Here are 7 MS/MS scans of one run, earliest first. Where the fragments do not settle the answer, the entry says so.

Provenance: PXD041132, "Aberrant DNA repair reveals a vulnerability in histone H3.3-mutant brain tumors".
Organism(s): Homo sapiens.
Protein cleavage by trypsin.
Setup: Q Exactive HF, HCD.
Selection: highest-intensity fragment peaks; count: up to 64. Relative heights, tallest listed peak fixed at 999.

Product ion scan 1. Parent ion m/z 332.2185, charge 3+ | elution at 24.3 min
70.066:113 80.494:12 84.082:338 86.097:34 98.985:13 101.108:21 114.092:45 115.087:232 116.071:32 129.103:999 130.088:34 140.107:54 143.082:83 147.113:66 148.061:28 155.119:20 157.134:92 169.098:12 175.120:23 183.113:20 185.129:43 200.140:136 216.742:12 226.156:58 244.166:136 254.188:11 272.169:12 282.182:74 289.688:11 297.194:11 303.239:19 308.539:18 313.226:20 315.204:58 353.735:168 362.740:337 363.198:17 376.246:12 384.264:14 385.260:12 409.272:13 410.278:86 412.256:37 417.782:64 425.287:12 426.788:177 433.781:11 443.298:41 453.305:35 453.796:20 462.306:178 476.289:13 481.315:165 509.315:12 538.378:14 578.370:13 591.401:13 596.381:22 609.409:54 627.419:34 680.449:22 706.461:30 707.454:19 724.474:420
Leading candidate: AAKPK(prop)KAPK (90%)
Cleavages seen: 8 of 8
Protein's organism: Homo sapiens
Peak annotations:
147.113: y1+
244.166: y2+
315.204: y3+
443.298: y4+
627.419: y5+
724.474: y6+
362.740: y6++
426.788: y7++
462.306: y8++
308.539: y8+++
143.082: b2+
680.449: b6+
376.246: b7++
129.103: y1-H2O+
130.088: y1-NH3+
226.156: y2-H2O+
297.194: y3-H2O+
425.287: y4-H2O+
707.454: y6-NH3+
453.796: y8-NH3++
115.087: a2+
384.264: K(prop)KA internal
410.278: KPK(prop) internal
481.315: AKPK(prop) internal
578.370: PK(prop)KAP internal
70.066: Imm-P
84.082: Imm-K-NH3
101.108: Imm-K

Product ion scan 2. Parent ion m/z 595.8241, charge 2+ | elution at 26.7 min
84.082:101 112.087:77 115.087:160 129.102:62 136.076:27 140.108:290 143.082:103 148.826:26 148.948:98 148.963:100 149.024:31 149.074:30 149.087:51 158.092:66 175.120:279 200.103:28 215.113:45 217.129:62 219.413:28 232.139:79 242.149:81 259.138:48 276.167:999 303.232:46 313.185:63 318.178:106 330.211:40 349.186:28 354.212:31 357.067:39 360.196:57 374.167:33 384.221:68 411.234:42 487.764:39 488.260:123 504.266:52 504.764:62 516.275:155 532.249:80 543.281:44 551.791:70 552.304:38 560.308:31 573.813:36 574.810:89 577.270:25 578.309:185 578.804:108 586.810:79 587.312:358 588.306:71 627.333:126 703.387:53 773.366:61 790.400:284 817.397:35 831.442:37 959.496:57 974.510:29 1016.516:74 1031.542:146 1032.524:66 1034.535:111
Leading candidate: AAGK(prop)YRQQGR (90%)
Cleavages seen: 8 of 9
Protein's organism: Homo sapiens
Peak annotations:
175.120: y1+
232.139: y2+
360.196: y3+
488.260: y4+
560.308: y9++
143.082: b2+
200.103: b3+
384.221: b4+
703.387: b6+
831.442: b7+
959.496: b8+
1016.516: b9+
158.092: y1-NH3+
215.113: y2-NH3+
627.333: y5-NH3+
790.400: y6-NH3+
974.510: y7-NH3+
487.764: y7-NH3++
1031.542: y8-NH3+
516.275: y8-NH3++
551.791: y9-NH3++
115.087: a2+
586.810: parent-H2O++
587.312: parent-NH3++
242.149: GK(prop) internal
313.185: AGK(prop) internal
112.087: Imm-R-NH3
136.076: Imm-Y

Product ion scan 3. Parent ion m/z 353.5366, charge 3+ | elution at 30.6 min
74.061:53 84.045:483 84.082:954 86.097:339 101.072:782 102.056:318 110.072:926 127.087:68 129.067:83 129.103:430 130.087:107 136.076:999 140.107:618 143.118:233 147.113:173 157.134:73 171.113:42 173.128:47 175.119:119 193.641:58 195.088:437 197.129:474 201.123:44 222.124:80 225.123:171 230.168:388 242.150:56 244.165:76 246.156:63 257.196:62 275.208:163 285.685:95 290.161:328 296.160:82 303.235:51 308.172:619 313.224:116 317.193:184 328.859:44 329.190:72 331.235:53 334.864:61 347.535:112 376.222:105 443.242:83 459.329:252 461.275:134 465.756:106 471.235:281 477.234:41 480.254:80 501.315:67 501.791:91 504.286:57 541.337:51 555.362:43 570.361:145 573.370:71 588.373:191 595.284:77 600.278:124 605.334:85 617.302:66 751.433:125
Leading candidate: HGLYEK(prop)KK (50%); or HGLYEKK(prop)K (40%)
These differ only in where the modification sits.
Protein's organism: Homo sapiens
Peak annotations for the first candidate:
147.113: y1+
74.061: y1++
275.208: y2+
459.329: y3+
230.168: y3++
588.373: y4+
751.433: y5+
376.222: y5++
461.275: y7++
195.088: b2+
308.172: b3+
471.235: b4+
600.278: b5+
129.103: y1-H2O+
130.087: y1-NH3+
257.196: y2-H2O+
570.361: y4-H2O+
285.685: y4-H2O++
290.161: b3-H2O+
443.242: a4+
347.535: parent-H2O+++
143.118: GL-CO internal
171.113: GL internal
313.224: K(prop)K internal
477.234: YEK(prop) internal
84.045: Imm-E-H2O
84.082: Imm-K-NH3
86.097: Imm-L/I
102.056: Imm-E
110.072: Imm-H
136.076: Imm-Y

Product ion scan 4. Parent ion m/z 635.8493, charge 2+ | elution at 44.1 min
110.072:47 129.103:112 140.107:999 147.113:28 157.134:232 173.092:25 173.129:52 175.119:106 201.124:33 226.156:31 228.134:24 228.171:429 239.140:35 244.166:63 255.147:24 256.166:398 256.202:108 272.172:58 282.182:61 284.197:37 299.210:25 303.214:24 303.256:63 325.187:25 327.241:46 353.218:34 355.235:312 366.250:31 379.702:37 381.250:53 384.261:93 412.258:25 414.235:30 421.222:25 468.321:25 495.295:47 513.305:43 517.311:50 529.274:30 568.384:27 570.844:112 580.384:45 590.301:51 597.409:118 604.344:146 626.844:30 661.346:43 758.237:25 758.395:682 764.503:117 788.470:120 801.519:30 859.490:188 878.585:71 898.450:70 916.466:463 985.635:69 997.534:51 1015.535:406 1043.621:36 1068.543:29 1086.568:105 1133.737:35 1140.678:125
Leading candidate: K(prop)AVGTPAGGGFPR (90%)
Cleavages seen: 9 of 12
Protein's organism: Homo sapiens
Peak annotations:
175.119: y1+
272.172: y2+
590.301: y6+
661.346: y7+
758.395: y8+
379.702: y8++
916.466: y10+
1015.535: y11+
1086.568: y12+
256.166: b2+
355.235: b3+
412.258: b4+
513.305: b5+
255.147: y2-NH3+
421.222: y9-H2O++
898.450: y10-H2O+
239.140: b2-NH3+
495.295: b5-H2O+
157.134: a1+
228.171: a2+
327.241: a3+
384.261: a4+
626.844: parent-H2O++
228.134: AVG internal

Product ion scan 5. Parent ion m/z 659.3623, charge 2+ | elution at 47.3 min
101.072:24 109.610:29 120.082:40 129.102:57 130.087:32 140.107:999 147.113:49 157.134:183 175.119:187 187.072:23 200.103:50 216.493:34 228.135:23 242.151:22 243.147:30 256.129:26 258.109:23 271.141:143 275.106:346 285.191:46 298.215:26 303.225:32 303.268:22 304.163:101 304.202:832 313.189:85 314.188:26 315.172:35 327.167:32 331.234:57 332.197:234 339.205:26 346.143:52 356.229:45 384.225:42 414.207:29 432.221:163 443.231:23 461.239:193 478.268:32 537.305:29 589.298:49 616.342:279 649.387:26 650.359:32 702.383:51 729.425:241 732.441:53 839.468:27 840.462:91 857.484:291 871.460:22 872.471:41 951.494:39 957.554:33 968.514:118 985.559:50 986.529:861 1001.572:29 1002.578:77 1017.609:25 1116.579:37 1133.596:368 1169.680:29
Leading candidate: K(prop)FEQLK(prop)QER (85%); or something unlisted (15%)
Cleavages seen: 8 of 8
Protein's organism: Homo sapiens
Peak annotations:
175.119: y1+
304.163: y2+
432.221: y3+
616.342: y4+
729.425: y5+
857.484: y6+
986.529: y7+
1133.596: y8+
332.197: b2+
461.239: b3+
589.298: b4+
702.383: b5+
414.207: y3-H2O+
839.468: y6-H2O+
840.462: y6-NH3+
968.514: y7-H2O+
1116.579: y8-NH3+
314.188: b2-H2O+
315.172: b2-NH3+
443.231: b3-H2O+
157.134: a1+
304.202: a2+
650.359: parent-H2O++
242.151: QL internal
258.109: EQ internal
285.191: K(prop)Q-CO internal
298.215: LK(prop) internal
313.189: K(prop)Q internal
101.072: Imm-Q
120.082: Imm-F

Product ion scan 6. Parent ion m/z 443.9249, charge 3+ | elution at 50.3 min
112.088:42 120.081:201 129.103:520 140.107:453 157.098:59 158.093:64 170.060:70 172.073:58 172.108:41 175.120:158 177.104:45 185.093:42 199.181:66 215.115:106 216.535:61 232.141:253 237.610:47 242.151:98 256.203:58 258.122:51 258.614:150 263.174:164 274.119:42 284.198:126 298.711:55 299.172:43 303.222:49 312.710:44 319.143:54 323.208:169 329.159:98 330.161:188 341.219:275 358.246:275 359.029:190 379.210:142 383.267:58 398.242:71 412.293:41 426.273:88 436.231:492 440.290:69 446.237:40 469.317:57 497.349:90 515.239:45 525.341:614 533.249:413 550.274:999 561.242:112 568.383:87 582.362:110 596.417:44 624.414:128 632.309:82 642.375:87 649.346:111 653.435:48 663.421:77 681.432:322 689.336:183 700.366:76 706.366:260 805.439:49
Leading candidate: GK(prop)VK(prop)VGVNGFGR (45%); or something unlisted (55%)
Peak annotations:
175.120: y1+
232.141: y2+
379.210: y3+
436.231: y4+
550.274: y5+
649.346: y6+
706.366: y7+
805.439: y8+
242.151: b2+
341.219: b3+
525.341: b4+
263.174: b4++
624.414: b5+
312.710: b5++
681.432: b6+
158.093: y1-NH3+
215.115: y2-NH3+
533.249: y5-NH3+
689.336: y7-NH3+
323.208: b3-H2O+
663.421: b6-H2O+
497.349: a4+
596.417: a5+
653.435: a6+
129.103: VG-CO internal
157.098: VG internal
172.073: NG internal
256.203: K(prop)V-CO internal
284.198: K(prop)V internal
319.143: NGF internal
383.267: VK(prop)V internal
440.290: VK(prop)VG internal
112.088: Imm-R-NH3
120.081: Imm-F

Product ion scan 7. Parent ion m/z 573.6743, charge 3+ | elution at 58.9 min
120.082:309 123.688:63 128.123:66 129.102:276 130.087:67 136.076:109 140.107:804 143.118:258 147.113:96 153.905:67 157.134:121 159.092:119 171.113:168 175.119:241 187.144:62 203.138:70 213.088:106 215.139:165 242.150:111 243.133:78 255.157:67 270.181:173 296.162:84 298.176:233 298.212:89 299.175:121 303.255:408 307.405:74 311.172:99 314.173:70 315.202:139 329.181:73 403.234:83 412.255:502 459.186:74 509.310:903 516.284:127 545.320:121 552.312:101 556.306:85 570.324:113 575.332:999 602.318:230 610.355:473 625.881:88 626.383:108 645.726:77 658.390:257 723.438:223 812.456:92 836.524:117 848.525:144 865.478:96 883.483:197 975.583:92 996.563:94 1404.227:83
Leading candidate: GSK(prop)GK(prop)LEAIITPPPAK (90%)
Cleavages seen: 10 of 15
Protein's organism: Homo sapiens
Peak annotations:
147.113: y1+
315.202: y3+
412.255: y4+
509.310: y5+
255.157: y5++
610.355: y6+
723.438: y7+
836.524: y8+
329.181: b3+
570.324: b5+
812.456: b7+
883.483: b8+
996.563: b9+
129.102: y1-H2O+
130.087: y1-NH3+
298.176: y3-NH3+
311.172: b3-H2O+
552.312: b5-H2O+
865.478: b8-H2O+
296.162: TPP internal
298.212: AII internal
314.173: LEA internal